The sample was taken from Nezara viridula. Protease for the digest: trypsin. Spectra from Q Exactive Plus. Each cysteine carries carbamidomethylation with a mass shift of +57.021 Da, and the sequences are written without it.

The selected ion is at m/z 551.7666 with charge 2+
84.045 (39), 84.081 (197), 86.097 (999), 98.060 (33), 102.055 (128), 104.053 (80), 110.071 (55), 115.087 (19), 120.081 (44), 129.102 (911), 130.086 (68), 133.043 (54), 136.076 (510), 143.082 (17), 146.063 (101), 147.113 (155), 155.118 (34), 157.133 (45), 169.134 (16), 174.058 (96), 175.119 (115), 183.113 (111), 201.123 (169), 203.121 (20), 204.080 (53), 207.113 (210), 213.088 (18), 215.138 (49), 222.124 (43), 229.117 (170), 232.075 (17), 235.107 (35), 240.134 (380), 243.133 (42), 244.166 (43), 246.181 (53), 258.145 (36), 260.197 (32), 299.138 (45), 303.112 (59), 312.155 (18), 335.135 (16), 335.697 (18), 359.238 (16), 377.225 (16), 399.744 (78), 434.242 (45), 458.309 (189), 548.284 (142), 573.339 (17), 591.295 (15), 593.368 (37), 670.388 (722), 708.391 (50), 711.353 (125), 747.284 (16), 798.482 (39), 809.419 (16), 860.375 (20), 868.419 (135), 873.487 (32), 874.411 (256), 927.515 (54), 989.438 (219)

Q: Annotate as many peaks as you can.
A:
- K-NH3 immonium, 84.081
- L/I immonium, 86.097
- y1-H2O, 129.102
- y1-NH3, 130.086
- C(cam) immonium, 133.043
- Y immonium, 136.076
- y1, 147.113
- a2, 207.113
- b2, 235.107
- y2, 260.197
- y5, 593.368
- y6, 708.391
- y7, 868.419

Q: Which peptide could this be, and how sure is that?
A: AYCDGYLIK 98%